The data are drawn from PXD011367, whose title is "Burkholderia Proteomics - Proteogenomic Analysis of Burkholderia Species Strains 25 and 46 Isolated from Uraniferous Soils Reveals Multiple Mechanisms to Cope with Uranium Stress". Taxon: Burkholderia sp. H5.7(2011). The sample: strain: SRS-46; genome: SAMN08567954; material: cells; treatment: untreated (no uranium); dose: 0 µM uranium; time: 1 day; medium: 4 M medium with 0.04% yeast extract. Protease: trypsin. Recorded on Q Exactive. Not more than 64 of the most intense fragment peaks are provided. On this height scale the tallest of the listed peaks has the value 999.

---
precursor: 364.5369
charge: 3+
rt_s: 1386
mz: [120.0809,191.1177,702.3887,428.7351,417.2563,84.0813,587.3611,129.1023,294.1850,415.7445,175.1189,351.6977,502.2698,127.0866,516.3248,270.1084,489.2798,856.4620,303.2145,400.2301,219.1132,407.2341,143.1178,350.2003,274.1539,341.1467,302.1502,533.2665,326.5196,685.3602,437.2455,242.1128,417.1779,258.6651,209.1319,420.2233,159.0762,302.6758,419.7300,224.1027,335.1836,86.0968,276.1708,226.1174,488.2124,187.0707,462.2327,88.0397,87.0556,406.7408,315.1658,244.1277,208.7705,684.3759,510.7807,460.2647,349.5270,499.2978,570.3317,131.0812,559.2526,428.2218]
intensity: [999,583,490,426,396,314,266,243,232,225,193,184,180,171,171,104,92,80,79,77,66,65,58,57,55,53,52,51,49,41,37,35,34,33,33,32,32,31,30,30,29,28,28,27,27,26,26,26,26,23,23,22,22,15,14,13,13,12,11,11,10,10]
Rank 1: AFK(+43.01)DAVNKR
Assignment confidence: 0.60
Lower-ranked matches: (+43.01)-AFKDAVNKR (confidence 0.30)
The doubt is over which residue is modified.
Precursor neutral mass: 1090.589 Da
What each peak is (first sequence): 175.1189 y1+; 303.2145 y2+; 417.2563 y3+; 209.1319 y3++; 516.3248 y4+; 258.6651 y4++; 587.3611 y5+; 294.1850 y5++; 702.3887 y6+; 351.6977 y6++; 437.2455 y7++; 510.7807 y8++; 219.1132 b2+; 400.2301 y3-NH3+; 499.2978 y4-NH3+; 570.3317 y5-NH3+; 684.3759 y6-H2O+; 685.3602 y6-NH3+; 856.4620 y7-NH3+; 428.7351 y7-NH3++; 502.2698 y8-NH3++; 488.2124 b4-NH3+; 559.2526 b5-NH3+; 191.1177 a2+; 159.0762 internal-DA-CO; 187.0707 internal-DA; 84.0813 imm. K-NH3; 87.0556 imm. N; 88.0397 imm. D; 120.0809 imm. F